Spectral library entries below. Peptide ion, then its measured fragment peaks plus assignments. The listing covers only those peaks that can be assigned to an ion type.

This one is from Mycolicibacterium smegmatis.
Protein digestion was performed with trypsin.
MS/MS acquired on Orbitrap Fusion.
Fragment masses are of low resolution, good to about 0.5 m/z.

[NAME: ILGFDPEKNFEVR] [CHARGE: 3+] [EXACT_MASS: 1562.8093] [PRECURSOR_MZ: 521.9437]
│ m/z │ Abundance │ Ion │
│ 120.2 │ 301 │ F immonium │
│ 175.2 │ 334 │ y1+ │
│ 199.1 │ 692 │ a2+ │
│ 227.2 │ 279 │ b2+ │
│ 257.1 │ 105 │ y2-NH3+ │
│ 274.2 │ 399 │ y2+ │
│ 396.9 │ 105 │ y6++ │
│ 510.0 │ 999 │ y8++ │
│ 550.3 │ 111 │ y4+ │
│ 567.3 │ 95 │ y9++ │
│ 664.3 │ 265 │ y5+ │
│ 665.4 │ 127 │ y5+ M+1 │
│ 669.5 │ 466 │ y11++ │
│ 725.8 │ 113 │ y12++ │
│ 792.4 │ 324 │ y6+ │
│ 793.5 │ 145 │ y6+ M+1 │
│ 921.5 │ 109 │ y7+ │
│ 1018.5 │ 465 │ y8+ │
│ 1019.5 │ 303 │ y8+ M+1 │
$$$$
ID confidence: 99%

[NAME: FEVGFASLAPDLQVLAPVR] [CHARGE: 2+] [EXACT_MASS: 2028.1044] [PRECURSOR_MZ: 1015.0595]
│ m/z │ Abundance │ Ion │
│ 175.1 │ 164 │ y1+ │
│ 249.1 │ 217 │ a2+ │
│ 277.2 │ 534 │ b2+ │
│ 371.3 │ 330 │ y3+ │
│ 433.3 │ 100 │ b4+ │
│ 442.4 │ 122 │ y4+ │
│ 555.4 │ 124 │ y5+ │
│ 895.5 │ 336 │ y8+ │
│ 896.7 │ 202 │ y8+ M+1 │
│ 1107.7 │ 999 │ y10+ │
│ 1178.7 │ 802 │ y11+ │
│ 1179.7 │ 688 │ y11+ M+1 │
│ 1291.8 │ 346 │ y12+ │
│ 1292.8 │ 163 │ y12+ M+1 │
│ 1378.8 │ 201 │ y13+ │
│ 1449.8 │ 133 │ y14+ │
$$$$
ID confidence: 99%

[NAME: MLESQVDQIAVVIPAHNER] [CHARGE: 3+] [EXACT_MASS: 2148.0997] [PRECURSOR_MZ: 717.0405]
│ m/z │ Abundance │ Ion │
│ 175.1 │ 255 │ y1+ │
│ 217.2 │ 686 │ a2+ │
│ 245.1 │ 325 │ b2+ │
│ 362.3 │ 284 │ y6++ │
│ 523.1 │ 156 │ b9++ │
│ 555.4 │ 117 │ y4+ │
│ 558.4 │ 109 │ b10++ │
│ 626.3 │ 125 │ y5+ │
│ 688.4 │ 107 │ b6+ │
│ 706.4 │ 134 │ y6-NH3+ │
│ 723.4 │ 999 │ y6+ │
│ 724.4 │ 394 │ y6+ M+1 │
│ 836.5 │ 209 │ y7+ │
│ 935.5 │ 306 │ y8+ │
│ 936.5 │ 177 │ y8+ M+1 │
│ 1034.5 │ 202 │ y9+ │
│ 1105.7 │ 288 │ y10+ │
│ 1106.7 │ 172 │ y10+ M+1 │
$$$$
ID confidence: 99%